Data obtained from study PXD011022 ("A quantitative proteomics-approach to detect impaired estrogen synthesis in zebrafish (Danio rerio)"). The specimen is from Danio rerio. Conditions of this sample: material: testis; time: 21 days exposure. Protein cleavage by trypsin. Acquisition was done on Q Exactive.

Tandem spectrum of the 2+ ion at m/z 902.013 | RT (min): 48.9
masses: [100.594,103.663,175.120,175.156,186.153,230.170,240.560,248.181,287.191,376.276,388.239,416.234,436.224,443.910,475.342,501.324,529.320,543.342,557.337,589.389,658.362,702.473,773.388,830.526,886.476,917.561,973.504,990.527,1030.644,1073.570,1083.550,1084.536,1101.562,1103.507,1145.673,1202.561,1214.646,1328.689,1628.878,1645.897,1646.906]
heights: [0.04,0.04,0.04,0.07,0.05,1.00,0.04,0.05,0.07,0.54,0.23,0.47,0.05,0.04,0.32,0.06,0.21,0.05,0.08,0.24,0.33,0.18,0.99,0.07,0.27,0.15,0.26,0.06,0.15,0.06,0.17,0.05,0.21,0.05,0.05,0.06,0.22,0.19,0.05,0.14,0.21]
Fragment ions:
* 230.17 = whole tag
* 773.39 = b5
* 376.28 = y1
* 416.23 = b2
* 658.36 = b4
* 475.34 = y2
* 886.48 = b6
* 973.50 = b7
* 589.39 = y3
* 388.24 = a2
* 1214.65 = b9
* 1101.56 = b8
* 529.32 = b3
* 1328.69 = b10
* 702.47 = y4
* 1083.55 = b8-H2O
* 917.56 = y6
* 1030.64 = y7
* 287.19 = b1
* 830.53 = y5
* 501.32 = a3
* 1073.57 = a8
* 1084.54 = b8-NH3
* 1145.67 = y8
Assignment: (tmt)-GEIEDLSQLNVK(tmt) (confidence 0.99)
Modifications: a TMT 6/10/11-plex tag on the N-terminus and a TMT 6/10/11-plex tag on K12
Calculated monoisotopic mass: 1802.0191 Da
Explained intensity: 85%
Observed mass: 1802.011 Da
Order not shown by the fragments: none